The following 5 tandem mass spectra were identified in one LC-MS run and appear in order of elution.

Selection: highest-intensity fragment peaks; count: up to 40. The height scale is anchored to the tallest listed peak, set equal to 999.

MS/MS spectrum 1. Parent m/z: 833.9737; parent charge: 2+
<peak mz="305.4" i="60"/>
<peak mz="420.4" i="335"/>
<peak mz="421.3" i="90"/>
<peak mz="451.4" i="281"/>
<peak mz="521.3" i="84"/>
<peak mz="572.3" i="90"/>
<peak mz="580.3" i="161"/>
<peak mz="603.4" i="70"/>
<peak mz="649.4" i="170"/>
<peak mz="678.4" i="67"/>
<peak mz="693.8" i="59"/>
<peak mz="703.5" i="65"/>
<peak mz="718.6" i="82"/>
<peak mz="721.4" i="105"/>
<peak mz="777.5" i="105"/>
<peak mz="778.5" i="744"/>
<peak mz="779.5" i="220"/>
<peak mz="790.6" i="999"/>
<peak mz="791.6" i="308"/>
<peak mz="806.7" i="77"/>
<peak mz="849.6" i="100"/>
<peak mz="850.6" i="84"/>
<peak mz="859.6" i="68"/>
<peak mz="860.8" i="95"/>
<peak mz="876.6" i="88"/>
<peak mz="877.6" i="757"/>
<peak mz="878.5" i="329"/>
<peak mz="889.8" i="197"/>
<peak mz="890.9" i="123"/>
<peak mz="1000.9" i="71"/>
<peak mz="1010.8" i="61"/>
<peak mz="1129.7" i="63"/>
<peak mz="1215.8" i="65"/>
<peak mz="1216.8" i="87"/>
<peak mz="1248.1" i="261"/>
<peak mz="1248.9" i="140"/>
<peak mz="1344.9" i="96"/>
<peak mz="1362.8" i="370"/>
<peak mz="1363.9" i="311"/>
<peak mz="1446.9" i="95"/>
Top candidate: [iTRAQ8plex]-DTQEVPLEK[iTRAQ8plex], 99%
Formula: C59[13C]14H123N17[15N]2O24
Monoisotopic mass: 1665.9399 Da
Mass error: -4.2 ppm
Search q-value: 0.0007
Observed mass: 1665.933 Da
Interpreted peaks:
<peak mz="305.4" i="60"/> <?>
<peak mz="420.4" i="335"/> <b_1>
<peak mz="421.3" i="90"/> <b_1 isotope>
<peak mz="451.4" i="281"/> <y_1>
<peak mz="521.3" i="84"/> <b_2>
<peak mz="572.3" i="90"/> <?>
<peak mz="580.3" i="161"/> <y_2>
<peak mz="603.4" i="70"/> <?>
<peak mz="649.4" i="170"/> <b_3>
<peak mz="678.4" i="67"/> <?>
<peak mz="693.8" i="59"/> <?>
<peak mz="703.5" i="65"/> <?>
<peak mz="718.6" i="82"/> <?>
<peak mz="721.4" i="105"/> <?>
<peak mz="777.5" i="105"/> <?>
<peak mz="778.5" i="744"/> <b_4>
<peak mz="779.5" i="220"/> <b_4 isotope>
<peak mz="790.6" i="999"/> <y_4>
<peak mz="791.6" i="308"/> <y_4 isotope>
<peak mz="806.7" i="77"/> <?>
<peak mz="849.6" i="100"/> <a_5>
<peak mz="850.6" i="84"/> <?>
<peak mz="859.6" i="68"/> <b_5-H2O>
<peak mz="860.8" i="95"/> <?>
<peak mz="876.6" i="88"/> <?>
<peak mz="877.6" i="757"/> <b_5>
<peak mz="878.5" i="329"/> <b_5 isotope>
<peak mz="889.8" i="197"/> <y_5>
<peak mz="890.9" i="123"/> <y_5 isotope>
<peak mz="1000.9" i="71"/> <y_6-H2O>
<peak mz="1010.8" i="61"/> <?>
<peak mz="1129.7" i="63"/> <y_7-NH3>
<peak mz="1215.8" i="65"/> <?>
<peak mz="1216.8" i="87"/> <b_8>
<peak mz="1248.1" i="261"/> <?>
<peak mz="1248.9" i="140"/> <?>
<peak mz="1344.9" i="96"/> <?>
<peak mz="1362.8" i="370"/> <?>
<peak mz="1363.9" i="311"/> <?>
<peak mz="1446.9" i="95"/> <?>

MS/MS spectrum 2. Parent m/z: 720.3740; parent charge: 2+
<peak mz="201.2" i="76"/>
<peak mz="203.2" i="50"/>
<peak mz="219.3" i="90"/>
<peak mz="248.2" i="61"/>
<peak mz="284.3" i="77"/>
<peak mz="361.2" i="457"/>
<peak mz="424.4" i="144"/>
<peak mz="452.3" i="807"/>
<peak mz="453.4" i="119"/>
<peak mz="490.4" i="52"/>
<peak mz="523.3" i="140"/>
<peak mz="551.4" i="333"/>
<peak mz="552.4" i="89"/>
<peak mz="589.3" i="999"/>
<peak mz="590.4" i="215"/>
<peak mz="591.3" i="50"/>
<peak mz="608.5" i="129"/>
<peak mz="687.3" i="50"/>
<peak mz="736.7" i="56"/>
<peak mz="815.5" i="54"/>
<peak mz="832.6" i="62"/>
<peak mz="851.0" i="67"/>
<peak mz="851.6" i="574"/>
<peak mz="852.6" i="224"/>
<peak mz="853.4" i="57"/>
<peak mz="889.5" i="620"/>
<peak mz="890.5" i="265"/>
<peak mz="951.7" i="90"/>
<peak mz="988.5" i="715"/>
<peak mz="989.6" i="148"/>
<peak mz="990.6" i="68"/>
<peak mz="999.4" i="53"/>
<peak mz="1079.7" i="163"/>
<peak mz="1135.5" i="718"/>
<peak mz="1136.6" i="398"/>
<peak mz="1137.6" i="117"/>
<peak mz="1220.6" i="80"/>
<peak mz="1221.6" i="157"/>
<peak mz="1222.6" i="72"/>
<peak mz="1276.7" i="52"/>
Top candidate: [iTRAQ8plex]-FVGQDVEGER, 99%
Formula: C55[13C]7H98N17[15N]O21
Monoisotopic mass: 1438.7359 Da
Mass error: -1.7 ppm
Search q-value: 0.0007
Protein: CTP synthase (Ctps1, A0ABK0L143)
Observed mass: 1438.733 Da
Interpreted peaks:
<peak mz="201.2" i="76"/> <?>
<peak mz="203.2" i="50"/> <?>
<peak mz="219.3" i="90"/> <?>
<peak mz="248.2" i="61"/> <?>
<peak mz="284.3" i="77"/> <?>
<peak mz="361.2" i="457"/> <y_3>
<peak mz="424.4" i="144"/> <a_1>
<peak mz="452.3" i="807"/> <b_1>
<peak mz="453.4" i="119"/> <b_1 isotope>
<peak mz="490.4" i="52"/> <y_4>
<peak mz="523.3" i="140"/> <a_2>
<peak mz="551.4" i="333"/> <b_2>
<peak mz="552.4" i="89"/> <b_2 isotope>
<peak mz="589.3" i="999"/> <y_5>
<peak mz="590.4" i="215"/> <?>
<peak mz="591.3" i="50"/> <?>
<peak mz="608.5" i="129"/> <b_3>
<peak mz="687.3" i="50"/> <y_6-NH3>
<peak mz="736.7" i="56"/> <b_4>
<peak mz="815.5" i="54"/> <y_7-NH3>
<peak mz="832.6" i="62"/> <y_7>
<peak mz="851.0" i="67"/> <?>
<peak mz="851.6" i="574"/> <b_5>
<peak mz="852.6" i="224"/> <b_5 isotope>
<peak mz="853.4" i="57"/> <?>
<peak mz="889.5" i="620"/> <y_8>
<peak mz="890.5" i="265"/> <y_8 isotope>
<peak mz="951.7" i="90"/> <?>
<peak mz="988.5" i="715"/> <y_9>
<peak mz="989.6" i="148"/> <y_9 isotope>
<peak mz="990.6" i="68"/> <?>
<peak mz="999.4" i="53"/> <?>
<peak mz="1079.7" i="163"/> <b_7>
<peak mz="1135.5" i="718"/> <?>
<peak mz="1136.6" i="398"/> <?>
<peak mz="1137.6" i="117"/> <?>
<peak mz="1220.6" i="80"/> <?>
<peak mz="1221.6" i="157"/> <?>
<peak mz="1222.6" i="72"/> <?>
<peak mz="1276.7" i="52"/> <?>

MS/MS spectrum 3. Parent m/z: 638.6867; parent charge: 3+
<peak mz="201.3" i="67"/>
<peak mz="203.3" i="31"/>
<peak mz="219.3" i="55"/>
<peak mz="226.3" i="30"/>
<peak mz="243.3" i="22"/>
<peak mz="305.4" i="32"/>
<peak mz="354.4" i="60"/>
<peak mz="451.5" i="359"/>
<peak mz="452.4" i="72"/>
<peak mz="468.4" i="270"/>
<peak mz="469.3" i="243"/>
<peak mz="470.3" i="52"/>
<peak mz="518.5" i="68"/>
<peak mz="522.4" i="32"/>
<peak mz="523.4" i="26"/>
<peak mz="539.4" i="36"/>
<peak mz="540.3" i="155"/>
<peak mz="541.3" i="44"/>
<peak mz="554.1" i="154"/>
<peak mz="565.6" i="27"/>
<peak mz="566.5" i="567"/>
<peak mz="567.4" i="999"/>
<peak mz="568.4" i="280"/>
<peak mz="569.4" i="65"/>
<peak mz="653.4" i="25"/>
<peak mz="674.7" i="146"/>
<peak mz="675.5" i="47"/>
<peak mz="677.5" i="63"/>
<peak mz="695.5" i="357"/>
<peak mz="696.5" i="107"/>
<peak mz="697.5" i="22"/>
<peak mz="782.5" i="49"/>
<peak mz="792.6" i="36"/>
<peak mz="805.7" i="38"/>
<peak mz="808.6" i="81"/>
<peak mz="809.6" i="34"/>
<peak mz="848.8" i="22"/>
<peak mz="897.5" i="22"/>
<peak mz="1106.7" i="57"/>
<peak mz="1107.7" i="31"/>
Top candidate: [iTRAQ8plex]-YVPQQDALEDK[iTRAQ8plex], 99%
Formula: C71[13C]14H136N20[15N]2O27
Monoisotopic mass: 1913.0356 Da
Mass error: +1.4 ppm
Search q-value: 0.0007
Protein: FERM, ARHGEF and pleckstrin domain-containing protein 1 (Farp1, F1LYQ8)
Observed mass: 1913.038 Da
Interpreted peaks:
<peak mz="201.3" i="67"/> <?>
<peak mz="203.3" i="31"/> <?>
<peak mz="219.3" i="55"/> <?>
<peak mz="226.3" i="30"/> <y_1^2+>
<peak mz="243.3" i="22"/> <?>
<peak mz="305.4" i="32"/> <?>
<peak mz="354.4" i="60"/> <?>
<peak mz="451.5" i="359"/> <y_1>
<peak mz="452.4" i="72"/> <y_1 isotope>
<peak mz="468.4" i="270"/> <b_1>
<peak mz="469.3" i="243"/> <?>
<peak mz="470.3" i="52"/> <?>
<peak mz="518.5" i="68"/> <b_6^2+>
<peak mz="522.4" i="32"/> <?>
<peak mz="523.4" i="26"/> <?>
<peak mz="539.4" i="36"/> <a_2>
<peak mz="540.3" i="155"/> <?>
<peak mz="541.3" i="44"/> <?>
<peak mz="554.1" i="154"/> <b_7^2+>
<peak mz="565.6" i="27"/> <?>
<peak mz="566.5" i="567"/> <y_2>
<peak mz="567.4" i="999"/> <b_2>
<peak mz="568.4" i="280"/> <b_2 isotope>
<peak mz="569.4" i="65"/> <?>
<peak mz="653.4" i="25"/> <?>
<peak mz="674.7" i="146"/> <y_9^2+>
<peak mz="675.5" i="47"/> <?>
<peak mz="677.5" i="63"/> <y_3-H2O>
<peak mz="695.5" i="357"/> <y_3>
<peak mz="696.5" i="107"/> <y_3 isotope>
<peak mz="697.5" i="22"/> <?>
<peak mz="782.5" i="49"/> <?>
<peak mz="792.6" i="36"/> <b_4>
<peak mz="805.7" i="38"/> <?>
<peak mz="808.6" i="81"/> <y_4>
<peak mz="809.6" i="34"/> <y_4 isotope>
<peak mz="848.8" i="22"/> <?>
<peak mz="897.5" i="22"/> <?>
<peak mz="1106.7" i="57"/> <b_7>
<peak mz="1107.7" i="31"/> <b_7 isotope>

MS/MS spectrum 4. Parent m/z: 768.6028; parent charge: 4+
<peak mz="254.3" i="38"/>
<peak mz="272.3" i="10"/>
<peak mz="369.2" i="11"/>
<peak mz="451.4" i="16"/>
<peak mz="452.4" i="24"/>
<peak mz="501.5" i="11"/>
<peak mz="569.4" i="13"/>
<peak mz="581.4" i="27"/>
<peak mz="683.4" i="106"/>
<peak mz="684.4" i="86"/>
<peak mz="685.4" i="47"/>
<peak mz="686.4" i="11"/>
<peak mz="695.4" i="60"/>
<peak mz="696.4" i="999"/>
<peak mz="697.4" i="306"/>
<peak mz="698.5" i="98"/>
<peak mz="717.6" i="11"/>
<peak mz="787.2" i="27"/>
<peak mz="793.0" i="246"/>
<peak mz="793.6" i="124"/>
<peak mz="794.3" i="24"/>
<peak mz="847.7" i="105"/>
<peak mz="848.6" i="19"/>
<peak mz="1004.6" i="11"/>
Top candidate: [iTRAQ8plex]-FEDPRDAEDAIYGRNGYDYGQC[Carbamidomethyl]R, 90%
Formula: C124[13C]7H191N38[15N]O45S
Monoisotopic mass: 3070.3782 Da
Mass error: +1.3 ppm
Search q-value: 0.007
Observed mass: 3070.382 Da
Interpreted peaks:
<peak mz="254.3" i="38"/> <?>
<peak mz="272.3" i="10"/> <?>
<peak mz="369.2" i="11"/> <?>
<peak mz="451.4" i="16"/> <?>
<peak mz="452.4" i="24"/> <b_1>
<peak mz="501.5" i="11"/> <?>
<peak mz="569.4" i="13"/> <?>
<peak mz="581.4" i="27"/> <b_2>
<peak mz="683.4" i="106"/> <y_5>
<peak mz="684.4" i="86"/> <?>
<peak mz="685.4" i="47"/> <?>
<peak mz="686.4" i="11"/> <?>
<peak mz="695.4" i="60"/> <?>
<peak mz="696.4" i="999"/> <b_3>
<peak mz="697.4" i="306"/> <b_3 isotope>
<peak mz="698.5" i="98"/> <?>
<peak mz="717.6" i="11"/> <?>
<peak mz="787.2" i="27"/> <?>
<peak mz="793.0" i="246"/> <y_20^3+>
<peak mz="793.6" i="124"/> <b_4>
<peak mz="794.3" i="24"/> <?>
<peak mz="847.7" i="105"/> <?>
<peak mz="848.6" i="19"/> <?>
<peak mz="1004.6" i="11"/> <?>

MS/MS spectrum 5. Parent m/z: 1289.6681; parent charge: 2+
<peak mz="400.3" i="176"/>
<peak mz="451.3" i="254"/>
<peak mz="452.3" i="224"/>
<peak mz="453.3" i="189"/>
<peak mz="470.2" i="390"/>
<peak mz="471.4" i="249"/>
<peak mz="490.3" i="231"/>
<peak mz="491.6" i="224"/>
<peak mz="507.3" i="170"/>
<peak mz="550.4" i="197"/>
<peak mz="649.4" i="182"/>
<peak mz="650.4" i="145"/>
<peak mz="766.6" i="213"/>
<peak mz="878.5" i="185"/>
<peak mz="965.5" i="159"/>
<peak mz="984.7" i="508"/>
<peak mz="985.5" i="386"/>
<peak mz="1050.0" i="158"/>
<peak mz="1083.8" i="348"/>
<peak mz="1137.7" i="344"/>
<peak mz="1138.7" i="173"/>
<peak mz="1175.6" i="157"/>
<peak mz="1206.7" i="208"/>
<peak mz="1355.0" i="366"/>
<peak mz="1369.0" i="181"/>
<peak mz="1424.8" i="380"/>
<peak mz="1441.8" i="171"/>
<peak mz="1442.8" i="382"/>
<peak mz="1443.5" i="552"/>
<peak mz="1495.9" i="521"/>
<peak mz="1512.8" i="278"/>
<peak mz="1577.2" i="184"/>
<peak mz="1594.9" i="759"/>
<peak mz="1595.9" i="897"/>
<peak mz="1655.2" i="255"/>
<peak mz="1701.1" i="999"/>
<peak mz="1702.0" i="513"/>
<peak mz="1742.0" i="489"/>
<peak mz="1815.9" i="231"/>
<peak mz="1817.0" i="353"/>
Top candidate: [iTRAQ8plex]-ANC[Carbamidomethyl]IDSTASAEAVFASEVK[iTRAQ8plex], 99%
Formula: C96[13C]14H180N28[15N]2O38S
Monoisotopic mass: 2577.3206 Da
Mass error: +0.4 ppm
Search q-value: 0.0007
Observed mass: 2577.322 Da
Interpreted peaks:
<peak mz="400.3" i="176"/> <?>
<peak mz="451.3" i="254"/> <y_1>
<peak mz="452.3" i="224"/> <?>
<peak mz="453.3" i="189"/> <?>
<peak mz="470.2" i="390"/> <?>
<peak mz="471.4" i="249"/> <?>
<peak mz="490.3" i="231"/> <b_2>
<peak mz="491.6" i="224"/> <?>
<peak mz="507.3" i="170"/> <?>
<peak mz="550.4" i="197"/> <y_2>
<peak mz="649.4" i="182"/> <?>
<peak mz="650.4" i="145"/> <?>
<peak mz="766.6" i="213"/> <y_4>
<peak mz="878.5" i="185"/> <b_5>
<peak mz="965.5" i="159"/> <b_6 or y_16^2+>
<peak mz="984.7" i="508"/> <y_6>
<peak mz="985.5" i="386"/> <y_6 isotope>
<peak mz="1050.0" i="158"/> <?>
<peak mz="1083.8" i="348"/> <y_7>
<peak mz="1137.7" i="344"/> <b_8>
<peak mz="1138.7" i="173"/> <b_8 isotope>
<peak mz="1175.6" i="157"/> <?>
<peak mz="1206.7" i="208"/> <b_9-H2O>
<peak mz="1355.0" i="366"/> <y_10>
<peak mz="1369.0" i="181"/> <?>
<peak mz="1424.8" i="380"/> <b_11>
<peak mz="1441.8" i="171"/> <y_11>
<peak mz="1442.8" i="382"/> <?>
<peak mz="1443.5" i="552"/> <?>
<peak mz="1495.9" i="521"/> <b_12>
<peak mz="1512.8" i="278"/> <y_12>
<peak mz="1577.2" i="184"/> <?>
<peak mz="1594.9" i="759"/> <b_13>
<peak mz="1595.9" i="897"/> <?>
<peak mz="1655.2" i="255"/> <?>
<peak mz="1701.1" i="999"/> <y_14>
<peak mz="1702.0" i="513"/> <y_14 isotope>
<peak mz="1742.0" i="489"/> <b_14>
<peak mz="1815.9" i="231"/> <?>
<peak mz="1817.0" i="353"/> <?>

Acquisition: The sample derives from Rattus rattus. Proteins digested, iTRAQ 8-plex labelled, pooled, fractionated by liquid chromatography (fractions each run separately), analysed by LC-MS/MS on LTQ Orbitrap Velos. Recorded for this sample: material: INS-1E insulinoma cells; strain: INS-1E. enzyme=trypsin. Instrument used: LTQ Orbitrap Velos. Fragmentation used: CID. Expect fragment mass errors of up to 0.5 m/z.